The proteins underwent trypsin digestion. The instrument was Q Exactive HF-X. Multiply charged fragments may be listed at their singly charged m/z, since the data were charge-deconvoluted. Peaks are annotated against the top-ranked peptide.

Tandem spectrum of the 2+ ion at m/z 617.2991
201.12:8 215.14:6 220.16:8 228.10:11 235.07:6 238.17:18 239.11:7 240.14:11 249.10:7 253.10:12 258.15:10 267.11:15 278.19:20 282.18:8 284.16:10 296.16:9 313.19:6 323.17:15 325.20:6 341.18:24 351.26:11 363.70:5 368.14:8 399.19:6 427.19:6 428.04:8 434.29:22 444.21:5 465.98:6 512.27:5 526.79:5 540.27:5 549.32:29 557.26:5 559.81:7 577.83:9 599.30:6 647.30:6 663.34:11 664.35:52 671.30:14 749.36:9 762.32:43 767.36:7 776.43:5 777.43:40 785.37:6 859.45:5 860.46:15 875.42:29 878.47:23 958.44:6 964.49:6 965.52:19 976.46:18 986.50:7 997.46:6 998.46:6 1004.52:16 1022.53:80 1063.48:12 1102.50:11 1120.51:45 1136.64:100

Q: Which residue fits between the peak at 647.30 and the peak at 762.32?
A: The two peaks differ by 115.02; this matches aspartate (D), residue mass 115.03.

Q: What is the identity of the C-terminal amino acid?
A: K (lysine).

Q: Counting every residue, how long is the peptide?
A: The peptide is 11 residues long.

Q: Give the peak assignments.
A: y(2) +SK(+4) 238.17, y(3) +I 351.26, y(5) +DT(ph) 647.30, y(6) +D 762.32, y(7) +I 875.42, y(8) +T 976.46, y(9) +S 1063.48, y(10) +G 1120.51, b(3) +IGS 258.15, y(2)-H2O 220.16, y(4)-H3PO4 434.29, y(5)-H3PO4 549.32, y(6)-H3PO4 664.35, y(7)-H3PO4 777.43, y(8)-H3PO4 878.47, y(8)-H2O 958.44, y(9)-H3PO4 965.52, y(10)-H3PO4 1022.53, y(10)-H2O 1102.50, b(3)-H2O 240.14, b(4)-H2O 341.18, b(8)-H3PO4 785.37, internal-IS 201.12, internal-TI 215.14

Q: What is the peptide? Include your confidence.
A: IGSTIDDT(ph)ISK(+4)
P(correct): 0.90
Alternatives: IGSTIDDTIS(ph)K(+4) 0.10

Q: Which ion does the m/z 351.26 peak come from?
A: The identity of the m/z 351.26 peak is y(3): the last 3 residues (ISK), charge 1+.

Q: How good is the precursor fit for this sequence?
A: The m/z should be 617.2992 in theory, so the error is -0.2 ppm.

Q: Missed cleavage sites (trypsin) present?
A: None.

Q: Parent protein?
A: Clathrin interactor 1 (CLINT1, Q14677), residues 208 to 218.